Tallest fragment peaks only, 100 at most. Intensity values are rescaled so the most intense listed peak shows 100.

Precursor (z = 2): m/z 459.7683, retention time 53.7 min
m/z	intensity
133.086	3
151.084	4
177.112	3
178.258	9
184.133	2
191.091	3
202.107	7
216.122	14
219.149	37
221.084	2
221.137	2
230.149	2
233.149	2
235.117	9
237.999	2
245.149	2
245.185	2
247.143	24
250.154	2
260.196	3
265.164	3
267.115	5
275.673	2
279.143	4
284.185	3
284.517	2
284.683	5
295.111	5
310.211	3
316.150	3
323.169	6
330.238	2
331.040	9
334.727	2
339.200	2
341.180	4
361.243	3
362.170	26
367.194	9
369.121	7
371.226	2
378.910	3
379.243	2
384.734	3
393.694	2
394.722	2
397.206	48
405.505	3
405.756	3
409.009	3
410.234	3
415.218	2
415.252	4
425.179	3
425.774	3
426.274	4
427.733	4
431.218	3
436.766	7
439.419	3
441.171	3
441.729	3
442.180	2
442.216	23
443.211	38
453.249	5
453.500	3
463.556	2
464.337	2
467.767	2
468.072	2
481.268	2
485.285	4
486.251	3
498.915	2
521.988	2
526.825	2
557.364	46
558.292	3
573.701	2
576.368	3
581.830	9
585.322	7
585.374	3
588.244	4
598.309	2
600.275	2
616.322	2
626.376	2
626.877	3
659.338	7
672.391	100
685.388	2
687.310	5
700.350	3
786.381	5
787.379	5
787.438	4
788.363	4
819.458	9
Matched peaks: 260.196: y2, 361.243: y3, 557.364: y5, 672.391: y6, 819.458: y7, 410.234: y7(2+), 247.143: b2, 362.170: b3, 558.292: b5, 659.338: b6, 787.438: b7, 219.149: a2
Likeliest peptide: VFDPVTKL
Confidence: very high
Modified residues: none
Theoretical neutral mass: 917.5222 Da
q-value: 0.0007
Neutral mass: 917.522 Da

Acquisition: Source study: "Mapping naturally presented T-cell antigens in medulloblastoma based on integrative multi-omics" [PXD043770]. The specimen is from Homo sapiens. Sample conditions: material: brain tumor tissue; clinical group: medulloblastoma; extract: HLA class I immunoprecipitation (W6/32). Which protease was used? None; the peptides were measured undigested. Instrument: Orbitrap Fusion Lumos; fragmentation: CID.